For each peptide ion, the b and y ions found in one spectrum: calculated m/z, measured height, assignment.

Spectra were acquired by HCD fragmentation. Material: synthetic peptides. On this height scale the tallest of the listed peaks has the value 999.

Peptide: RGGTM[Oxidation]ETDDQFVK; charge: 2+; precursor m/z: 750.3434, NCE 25
147.1128 722 y1
246.1812 431 y2
521.3082 935 y4
554.2222 484 b10²⁺
627.7564 294 b11²⁺
636.3351 500 y5
864.3516 562 b8
979.3785 999 b9
1107.4371 300 b10
1254.5055 550 b11
1353.5740 674 b12

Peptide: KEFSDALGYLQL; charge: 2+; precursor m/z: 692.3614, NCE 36
132.1019 236 y1
258.1448 104 b2
260.1605 338 y2
339.6583 10 b6²⁺
373.2445 57 y3
396.2003 25 b7²⁺
405.2133 177 b3
424.7111 60 b8²⁺
492.2453 92 b4
607.2722 250 b5
678.3093 392 b6
791.3934 252 b7
848.4149 999 b8
1011.4782 766 b9
1124.5623 157 b10
1252.6208 16 b11

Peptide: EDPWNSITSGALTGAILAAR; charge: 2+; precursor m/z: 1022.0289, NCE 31
175.1190 81 y1
245.0768 49 b2
246.1561 74 y2
317.1932 104 y3
342.1296 62 b3
430.2773 123 y4
528.2089 39 b4
543.3613 66 y5
614.3984 30 y6
642.2518 72 b5
671.4199 156 y7
729.2839 92 b6
772.4676 219 y8
842.3679 75 b7
885.5516 213 y9
899.9941 103 y18²⁺
943.4156 21 b8
956.5887 112 y10
1013.6102 381 y11
1030.4476 8 b9
1087.4691 8 b10
1100.6422 435 y12
1158.5062 9 b11
1201.6899 999 y13
1314.7739 243 y14
1401.8060 298 y15
1515.8489 225 y16
1701.9282 19 y17